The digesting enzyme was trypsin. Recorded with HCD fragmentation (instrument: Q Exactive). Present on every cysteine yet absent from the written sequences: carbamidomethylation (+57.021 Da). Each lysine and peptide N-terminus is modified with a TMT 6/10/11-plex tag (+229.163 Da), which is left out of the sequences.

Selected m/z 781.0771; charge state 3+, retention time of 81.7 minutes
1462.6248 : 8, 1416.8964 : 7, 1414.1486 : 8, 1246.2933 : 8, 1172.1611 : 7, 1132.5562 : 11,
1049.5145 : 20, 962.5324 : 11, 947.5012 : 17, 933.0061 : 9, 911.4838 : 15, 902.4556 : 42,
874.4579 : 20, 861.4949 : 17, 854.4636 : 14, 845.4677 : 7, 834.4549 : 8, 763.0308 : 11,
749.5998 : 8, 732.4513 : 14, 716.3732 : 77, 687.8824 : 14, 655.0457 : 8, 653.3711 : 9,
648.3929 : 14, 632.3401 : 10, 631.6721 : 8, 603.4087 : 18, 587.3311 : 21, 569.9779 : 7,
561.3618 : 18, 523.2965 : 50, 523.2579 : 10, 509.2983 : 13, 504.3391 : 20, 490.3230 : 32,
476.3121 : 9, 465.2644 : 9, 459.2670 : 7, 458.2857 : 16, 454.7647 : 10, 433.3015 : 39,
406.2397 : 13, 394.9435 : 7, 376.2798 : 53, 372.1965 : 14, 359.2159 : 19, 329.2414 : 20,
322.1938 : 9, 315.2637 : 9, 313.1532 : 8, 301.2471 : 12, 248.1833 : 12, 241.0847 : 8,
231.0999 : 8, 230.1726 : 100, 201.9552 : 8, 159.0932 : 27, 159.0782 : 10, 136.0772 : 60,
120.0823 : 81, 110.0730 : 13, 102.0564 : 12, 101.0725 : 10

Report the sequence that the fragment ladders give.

The precursor sits at m/z 781.0771 with charge 3+, so the neutral mass is 2340.209 Da.

Series: y; read from: C-terminus; start: water plus a proton (19.018):
y1 376.2798: +357.2620 = K(+229.16)
y2 490.3230: +114.0432 = N
y3 603.4087: +113.0857 = L/I
y4 732.4513: +129.0426 = E
y5 861.4949: +129.0436 = E
Gap between the last y ion and the whole peptide (MH+): 1479.72 = a gap of unknown composition

b ladder as read from the N-terminus, with a proton (1.007) as the base:
b1 359.2159: +358.2086 = E with the terminal +229.16
b2 458.2857: +99.0698 = V
b3 587.3311: +129.0454 = E
b4 716.3732: +129.0421 = E
b5 902.4556: +186.0824 = W
b6 1049.5145: +147.0589 = F

The complement of y 861.4949 lies 431.21 from b 1049.5145: a gap of unknown composition

So far the sequence reads EVEEWF{431.21}EELNK, with masses in place of the unread parts. I and L are not distinguished.

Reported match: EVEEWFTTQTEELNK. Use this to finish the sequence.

The gap of 431.21 is TTQT, calculated 431.202.
Calculated mass 2340.189 Da; observed 2340.209 Da.

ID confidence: 99%
Peak assignments: imm Q = 101.0725, imm E = 102.0564, imm F = 120.0823, imm W = 159.0932, whole tag = 230.1726, b1 = 359.2159, y1 = 376.2798, b2 = 458.2857, y2 = 490.3230, b3 = 587.3311, y3 = 603.4087, b4 = 716.3732, y4 = 732.4513, y5 = 861.4949, a5 = 874.4579, b5 = 902.4556, b6 = 1049.5145, b7-H2O = 1132.5562